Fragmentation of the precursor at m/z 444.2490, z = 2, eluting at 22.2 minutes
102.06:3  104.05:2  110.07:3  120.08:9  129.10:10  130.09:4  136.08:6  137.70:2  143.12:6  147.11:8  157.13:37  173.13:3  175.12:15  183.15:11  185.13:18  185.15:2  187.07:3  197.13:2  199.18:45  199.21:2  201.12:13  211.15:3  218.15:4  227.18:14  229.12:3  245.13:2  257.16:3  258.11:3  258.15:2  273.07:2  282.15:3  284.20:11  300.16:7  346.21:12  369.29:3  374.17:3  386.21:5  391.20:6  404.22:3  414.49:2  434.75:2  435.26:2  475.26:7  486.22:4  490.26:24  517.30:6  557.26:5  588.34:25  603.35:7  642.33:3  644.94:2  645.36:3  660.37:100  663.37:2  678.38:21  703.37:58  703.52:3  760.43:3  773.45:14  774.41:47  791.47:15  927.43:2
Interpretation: LADLEGAAK
P(correct): 0.99
Alternative assignments: n/a
Formula: C38H66N10O14
Error: +8.4 ppm
Matched intensity: 40%
Bond coverage: 7 of 8
Measured neutral mass: 886.483 Da
Termini: one end was not made by the enzyme
Matched peaks: 147.11 (y1), 218.15 (y2), 346.21 (y4), 475.26 (y5), 588.34 (y6), 703.37 (y7), 774.41 (y8), 185.13 (b2), 300.16 (b3), 129.10 (y1-H2O), 130.09 (y1-NH3), 201.12 (y2-NH3), 282.15 (b3-H2O), 157.13 (a2), 258.11 (EGA internal), 102.06 (immonium E)

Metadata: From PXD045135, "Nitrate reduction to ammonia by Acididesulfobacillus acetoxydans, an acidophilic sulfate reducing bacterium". The biological source of the sample is Acididesulfobacillus acetoxydans. Sample details: strain: DSM 29876; material: cells; medium: anoxic basal medium with glycerol and yeast extract; time: mid-exponential phase; treatment: nitrate as electron acceptor (20 mM nitrate). Proteolytic enzyme: trypsin. Peptides were fragmented with HCD and the spectra were recorded on Orbitrap Exploris 480.